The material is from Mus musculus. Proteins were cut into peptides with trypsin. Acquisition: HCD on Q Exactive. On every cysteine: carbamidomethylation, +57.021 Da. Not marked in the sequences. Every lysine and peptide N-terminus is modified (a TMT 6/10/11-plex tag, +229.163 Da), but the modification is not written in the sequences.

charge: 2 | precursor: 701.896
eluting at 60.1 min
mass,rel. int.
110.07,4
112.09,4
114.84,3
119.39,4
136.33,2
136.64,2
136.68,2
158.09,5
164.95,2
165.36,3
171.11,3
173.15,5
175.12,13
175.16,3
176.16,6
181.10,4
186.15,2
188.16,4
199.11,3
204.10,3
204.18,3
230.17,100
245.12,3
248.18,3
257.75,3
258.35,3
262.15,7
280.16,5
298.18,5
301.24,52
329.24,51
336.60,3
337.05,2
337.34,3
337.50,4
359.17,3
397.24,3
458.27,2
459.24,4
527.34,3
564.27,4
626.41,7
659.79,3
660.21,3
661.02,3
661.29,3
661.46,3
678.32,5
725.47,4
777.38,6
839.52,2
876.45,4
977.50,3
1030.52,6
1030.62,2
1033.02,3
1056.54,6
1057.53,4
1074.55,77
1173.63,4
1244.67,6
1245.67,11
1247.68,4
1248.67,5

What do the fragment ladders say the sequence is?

A neutral mass of 1401.777 Da follows from the precursor at m/z 701.896 with charge 2+.

y series, read from the C-terminus, starting from water plus a proton (19.018):
y1 175.12: +156.10 = R
y2 262.15: +87.03 = S
y 564.27: +302.12 = an unread stretch
y 678.32: +114.05 = N
y 777.38: +99.06 = V
y 876.45: +99.07 = V
y 977.50: +101.05 = T
y 1074.55: +97.05 = P
What is left from the last y ion to MH+: 328.23 = V with the terminal +229.16

We read the b series from the N-terminus, starting from a proton (1.007):
b1 329.24: +328.23 = V with the terminal +229.16
b3 527.34: +198.10 = a gap, perhaps P + T
b4 626.41: +99.07 = V
b5 725.47: +99.06 = V
b6 839.52: +114.05 = N

These singly charged ions give only part of the sequence: VPTVVN<gap 302.12>SR.

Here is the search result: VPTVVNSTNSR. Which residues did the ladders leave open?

STN weighs 302.123, for the gap of 302.12.
Calculated mass 1401.778 Da; observed 1401.777 Da.

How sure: 99%
Marked peaks:
imm(R-17)	112.09
y1-17	158.09
internal-PT-28	171.11
y1	175.12
internal-PT-18	181.10
internal-PT	199.11
cleaved tag	230.17
y2-17	245.12
y2	262.15
internal-PTV-18	280.16
internal-PTV	298.18
a1	301.24
b1	329.24
y3-17	359.17
internal-PTVV	397.24
b3	527.34
y5	564.27
b4	626.41
y6-17	661.29
y6	678.32
b5	725.47
y7	777.38
b6	839.52
y8	876.45
y9	977.50
y10-18	1056.54
y10-17	1057.53
y10	1074.55